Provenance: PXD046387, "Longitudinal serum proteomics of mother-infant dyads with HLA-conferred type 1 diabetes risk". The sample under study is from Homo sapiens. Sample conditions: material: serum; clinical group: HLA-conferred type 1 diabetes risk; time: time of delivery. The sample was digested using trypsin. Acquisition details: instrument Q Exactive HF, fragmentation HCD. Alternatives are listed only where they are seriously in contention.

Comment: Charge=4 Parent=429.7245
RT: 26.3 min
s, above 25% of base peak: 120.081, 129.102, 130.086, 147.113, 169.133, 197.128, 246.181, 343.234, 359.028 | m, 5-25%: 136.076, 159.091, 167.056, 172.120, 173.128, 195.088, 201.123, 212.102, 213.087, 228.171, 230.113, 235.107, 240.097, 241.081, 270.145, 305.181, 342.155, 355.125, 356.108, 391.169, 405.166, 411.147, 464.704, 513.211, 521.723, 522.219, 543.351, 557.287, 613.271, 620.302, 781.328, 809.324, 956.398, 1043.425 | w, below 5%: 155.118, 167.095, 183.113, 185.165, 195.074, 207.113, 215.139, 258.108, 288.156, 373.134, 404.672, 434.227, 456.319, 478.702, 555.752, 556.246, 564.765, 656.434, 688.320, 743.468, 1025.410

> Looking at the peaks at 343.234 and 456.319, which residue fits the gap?
gap=113.085; residue=leucine or isoleucine (L/I); residue mass=113.084

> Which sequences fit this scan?
QEDMKGHFSISIPVK
Match confidence: secure, 99%

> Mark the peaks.
343.234 (y3), 169.133 (int. PV-CO), 147.113 (y1), 120.081 (imm. F), 129.102 (y1-H2O), 130.086 (y1-NH3), 197.128 (int. PV), 246.181 (y2), 809.324 (b7-NH3), 356.108 (b3-NH3), 173.128 (int. SI-CO), 355.125 (b3-H2O), 241.081 (b2-NH3), 172.120 (y3++), 522.219 (b9-NH3++), 201.123 (int. SI), 543.351 (y5), 195.088 (int. GH), 342.155 (int. GHF), 240.097 (b2-H2O), 405.166 (b7-NH3++), 521.723 (b9-H2O++), 235.107 (int. FS), 228.171 (y2-H2O), 270.145 (int. SIS-H2O), 230.113 (a2), 1043.425 (b9-NH3), 956.398 (b8-NH3), 404.672 (b7-H2O++), 456.319 (y4), 288.156 (int. SIS), 743.468 (y7), 373.134 (b3), 478.702 (b8-NH3++), 207.113 (int. FS-CO), 183.113 (int. SI-H2O), 258.108 (b2), 656.434 (y6)

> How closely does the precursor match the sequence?
That is an error of -1.4 ppm, since the calculated m/z is 429.7251.

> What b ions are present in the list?
b2 and b3.

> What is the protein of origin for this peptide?
Alpha-2-macroglobulin (A2M, P01023), residues 517 to 531.

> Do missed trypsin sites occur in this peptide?
The sequence shows 1: after K5.